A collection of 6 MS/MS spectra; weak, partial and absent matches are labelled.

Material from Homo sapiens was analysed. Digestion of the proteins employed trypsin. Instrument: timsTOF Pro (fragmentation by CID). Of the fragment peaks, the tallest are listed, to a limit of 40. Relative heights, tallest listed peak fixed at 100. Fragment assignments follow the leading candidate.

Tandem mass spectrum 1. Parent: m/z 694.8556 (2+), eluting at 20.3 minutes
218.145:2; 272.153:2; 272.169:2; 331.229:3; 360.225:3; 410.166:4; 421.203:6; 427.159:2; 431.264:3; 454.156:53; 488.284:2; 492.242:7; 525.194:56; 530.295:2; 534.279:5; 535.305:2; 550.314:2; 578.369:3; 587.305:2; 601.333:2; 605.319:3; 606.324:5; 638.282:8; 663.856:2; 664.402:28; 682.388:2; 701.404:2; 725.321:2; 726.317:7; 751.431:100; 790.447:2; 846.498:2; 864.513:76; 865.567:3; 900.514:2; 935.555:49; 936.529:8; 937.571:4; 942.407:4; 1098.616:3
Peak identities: none made
Best match: unassigned

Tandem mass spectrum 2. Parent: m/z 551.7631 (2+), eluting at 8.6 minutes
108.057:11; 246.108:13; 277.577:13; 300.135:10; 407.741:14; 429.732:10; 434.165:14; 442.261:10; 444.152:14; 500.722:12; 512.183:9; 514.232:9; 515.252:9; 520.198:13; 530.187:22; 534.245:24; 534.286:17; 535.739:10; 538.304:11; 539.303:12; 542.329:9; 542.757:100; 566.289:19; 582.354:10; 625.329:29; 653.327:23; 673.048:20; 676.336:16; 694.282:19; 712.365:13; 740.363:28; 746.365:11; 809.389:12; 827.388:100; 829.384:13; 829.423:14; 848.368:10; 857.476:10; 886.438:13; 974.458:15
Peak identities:
* 538.304 = y4
* 542.757 = precursor-H2O++
* 625.329 = y5
* 712.365 = y6
* 809.389 = y7-H2O
* 827.388 = y7
* 974.458 = y8
Best match: QFS[Formyl]SSYLSR, probability 0.30; else QFSSSYLS[Formyl]R, probability 0.25; else QFSSS[Formyl]YLSR, probability 0.20; else QFSS[Formyl]SYLSR, probability 0.15
Same sequence; the site is what is uncertain.

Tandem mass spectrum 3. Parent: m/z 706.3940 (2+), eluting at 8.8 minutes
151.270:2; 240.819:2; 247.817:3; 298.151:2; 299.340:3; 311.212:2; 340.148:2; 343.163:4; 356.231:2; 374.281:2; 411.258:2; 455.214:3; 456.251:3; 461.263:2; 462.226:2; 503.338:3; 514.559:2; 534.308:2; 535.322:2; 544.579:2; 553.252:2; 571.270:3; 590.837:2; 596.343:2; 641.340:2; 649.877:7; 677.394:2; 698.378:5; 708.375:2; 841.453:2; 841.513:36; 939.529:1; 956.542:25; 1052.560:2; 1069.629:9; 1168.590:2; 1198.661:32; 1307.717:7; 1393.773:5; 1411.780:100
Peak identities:
* 343.163 = b4
* 456.251 = b5
* 535.322 = y9++
* 698.378 = b7
* 939.529 = y8-NH3
* 956.542 = y8
* 1069.629 = y9
* 1307.717 = y12-NH3
* 1411.780 = precursor
Best match: SPGTLEILTPLRD, probability 0.30

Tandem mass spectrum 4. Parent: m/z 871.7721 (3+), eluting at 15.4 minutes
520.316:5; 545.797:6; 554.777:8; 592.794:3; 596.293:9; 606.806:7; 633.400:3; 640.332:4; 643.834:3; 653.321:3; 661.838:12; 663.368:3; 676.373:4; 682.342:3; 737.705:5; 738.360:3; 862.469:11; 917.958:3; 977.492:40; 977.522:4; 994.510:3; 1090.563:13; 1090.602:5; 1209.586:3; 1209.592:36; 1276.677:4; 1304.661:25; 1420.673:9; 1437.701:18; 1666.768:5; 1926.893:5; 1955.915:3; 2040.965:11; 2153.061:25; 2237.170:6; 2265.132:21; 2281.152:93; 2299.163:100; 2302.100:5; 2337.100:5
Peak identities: none made
Best match: unknown

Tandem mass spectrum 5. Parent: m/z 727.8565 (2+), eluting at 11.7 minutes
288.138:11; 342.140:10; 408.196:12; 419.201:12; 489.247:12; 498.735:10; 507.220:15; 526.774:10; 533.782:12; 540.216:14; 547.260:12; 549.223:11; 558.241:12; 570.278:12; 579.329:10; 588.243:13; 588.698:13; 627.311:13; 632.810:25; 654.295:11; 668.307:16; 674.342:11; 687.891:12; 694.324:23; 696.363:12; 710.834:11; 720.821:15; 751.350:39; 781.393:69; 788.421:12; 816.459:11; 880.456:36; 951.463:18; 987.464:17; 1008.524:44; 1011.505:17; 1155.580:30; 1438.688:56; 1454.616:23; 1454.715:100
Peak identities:
* 668.307 = y5
* 781.393 = y6
* 880.456 = y7
* 1008.524 = y8
* 1155.580 = y9
* 1454.715 = precursor
Best match: GQNFQVLMIM[Dioxidation]NK, probability 0.20; else GQNFQVLM[Dioxidation]IMNK, probability 0.15
Same sequence; the site is what is uncertain.

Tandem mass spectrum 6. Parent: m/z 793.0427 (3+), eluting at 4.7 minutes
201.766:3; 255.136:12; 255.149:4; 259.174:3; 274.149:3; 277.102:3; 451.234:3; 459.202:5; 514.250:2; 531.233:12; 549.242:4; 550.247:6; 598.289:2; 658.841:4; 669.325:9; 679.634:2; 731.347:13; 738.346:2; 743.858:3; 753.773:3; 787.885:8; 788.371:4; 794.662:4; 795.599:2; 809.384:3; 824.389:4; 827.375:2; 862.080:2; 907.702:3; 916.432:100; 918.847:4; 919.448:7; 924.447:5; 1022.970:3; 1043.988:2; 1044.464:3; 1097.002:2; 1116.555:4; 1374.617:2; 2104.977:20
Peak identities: none made
Best match: no reliable match